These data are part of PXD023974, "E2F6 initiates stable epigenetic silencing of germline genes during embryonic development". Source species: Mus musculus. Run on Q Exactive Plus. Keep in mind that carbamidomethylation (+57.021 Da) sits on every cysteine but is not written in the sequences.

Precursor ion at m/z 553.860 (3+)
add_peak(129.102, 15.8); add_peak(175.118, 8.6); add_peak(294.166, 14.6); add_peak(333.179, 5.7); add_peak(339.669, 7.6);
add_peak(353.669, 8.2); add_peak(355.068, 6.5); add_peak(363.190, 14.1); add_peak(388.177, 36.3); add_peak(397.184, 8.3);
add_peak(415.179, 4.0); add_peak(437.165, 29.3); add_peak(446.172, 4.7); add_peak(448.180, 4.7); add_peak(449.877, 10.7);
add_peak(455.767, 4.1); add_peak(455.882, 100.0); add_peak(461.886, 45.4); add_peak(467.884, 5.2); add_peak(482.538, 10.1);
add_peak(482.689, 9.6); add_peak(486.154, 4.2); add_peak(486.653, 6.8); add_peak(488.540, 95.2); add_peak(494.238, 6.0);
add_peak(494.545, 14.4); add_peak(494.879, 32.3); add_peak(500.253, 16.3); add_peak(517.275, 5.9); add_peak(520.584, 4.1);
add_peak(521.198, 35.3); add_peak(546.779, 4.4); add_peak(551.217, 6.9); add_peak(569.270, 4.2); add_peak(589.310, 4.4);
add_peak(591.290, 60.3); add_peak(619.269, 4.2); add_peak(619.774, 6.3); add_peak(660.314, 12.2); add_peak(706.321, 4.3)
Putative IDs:
1. RHS[Phospho]HS[Phospho]HS[Phospho]PMSTR 0.99
Mods: phosphorylation on S3, phosphorylation on S5 and phosphorylation on S7 | Chemical formula: C56H93N24O27P3S | Share of listed intensity explained: 24% | Cleavages seen: 5 of 11 | From protein: Transformer-2 protein homolog beta (Tra2b, P62996) | Taxon: Mus musculus | Precursor neutral mass: 1658.558 Da | Order not shown by the fragments: R1-H2, S3-S5, H6-S7, M9-T11
Annotated peaks: 175.118 is y1 | 294.166 is b2 | 448.180 is y7(2+) | 482.689 is y8-98(2+) | 486.154 is b7-98(2+) | 494.238 is y4 | 521.198 is precursor-98(3+) | 551.217 is y9-98(2+) | 591.290 is y5 | 660.314 is y6-98